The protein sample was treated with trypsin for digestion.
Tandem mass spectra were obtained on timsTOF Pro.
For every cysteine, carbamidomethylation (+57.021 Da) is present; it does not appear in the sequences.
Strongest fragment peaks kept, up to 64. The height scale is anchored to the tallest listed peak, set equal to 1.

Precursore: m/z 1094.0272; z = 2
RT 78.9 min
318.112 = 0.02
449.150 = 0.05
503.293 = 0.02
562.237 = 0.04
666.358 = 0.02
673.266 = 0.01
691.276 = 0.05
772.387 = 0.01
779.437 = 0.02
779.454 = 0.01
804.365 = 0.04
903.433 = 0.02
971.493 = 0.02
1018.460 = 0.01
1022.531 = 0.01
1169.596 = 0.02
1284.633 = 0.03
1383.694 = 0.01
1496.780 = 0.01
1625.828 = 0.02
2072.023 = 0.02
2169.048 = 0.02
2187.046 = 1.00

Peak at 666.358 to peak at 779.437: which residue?
The interval measures 113.079 and matches leucine or isoleucine (L/I), residue mass 113.084.

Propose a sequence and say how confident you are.
DMAMIELVDFNELYNGGKK - 99%

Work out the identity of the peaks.
b3 318.112, b4 449.150, y5 503.293, b5 562.237, y6 666.358, b6-H2O 673.266, b6 691.276, y7 779.437, b7 804.365, b8 903.433, b9 1018.460, y9 1022.531, y10 1169.596, y11 1284.633, y12 1383.694, y13 1496.780, y14 1625.828, y18 2072.023, prec 2187.046

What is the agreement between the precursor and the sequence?
A theoretical m/z of 1094.0267 puts the error at +0.5 ppm.

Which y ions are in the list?
y5, y6, y7, y9, y10, y11, y12, y13, y14 and y18.

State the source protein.
Large ribosomal subunit protein bL17 (rplQ, A5FN14), residues 109 to 127.